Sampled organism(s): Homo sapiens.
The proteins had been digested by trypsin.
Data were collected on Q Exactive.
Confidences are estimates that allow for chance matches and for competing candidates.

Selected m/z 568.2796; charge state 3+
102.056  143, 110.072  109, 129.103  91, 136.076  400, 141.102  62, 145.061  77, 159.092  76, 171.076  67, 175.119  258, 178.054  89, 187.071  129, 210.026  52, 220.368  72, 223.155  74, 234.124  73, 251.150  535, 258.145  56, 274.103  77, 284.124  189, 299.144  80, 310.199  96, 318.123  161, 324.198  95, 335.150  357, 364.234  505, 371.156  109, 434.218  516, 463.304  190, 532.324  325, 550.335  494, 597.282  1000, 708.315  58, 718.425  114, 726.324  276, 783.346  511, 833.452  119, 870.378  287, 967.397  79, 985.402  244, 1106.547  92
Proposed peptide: LHLVSPADSGEYVC[Carbamidomethyl]R (99%)
Mods: carbamidomethylation on C14 | Elemental formula: C73H115N21O24S | Backbone bonds with an ion: 13 of 14 | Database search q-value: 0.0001 | Protein's organism: Homo sapiens | Order taken from the database: L1-H2
Interpreted peaks: 175.119 = y1, 335.150 = y2, 434.218 = y3, 597.282 = y4, 299.144 = y4++, 726.324 = y5, 783.346 = y6, 870.378 = y7, 985.402 = y8, 251.150 = b2, 364.234 = b3, 463.304 = b4, 550.335 = b5, 324.198 = b6++, 718.425 = b7, 833.452 = b8, 1106.547 = b11, 318.123 = y2-NH3, 708.315 = y5-H2O, 967.397 = y8-H2O, 532.324 = b5-H2O, 223.155 = a2, 145.061 = internal SG, 187.071 = internal AD, 274.103 = internal ADS, 284.124 = internal PAD, 371.156 = internal SPAD, 102.056 = Imm-E, 110.072 = Imm-H, 136.076 = Imm-Y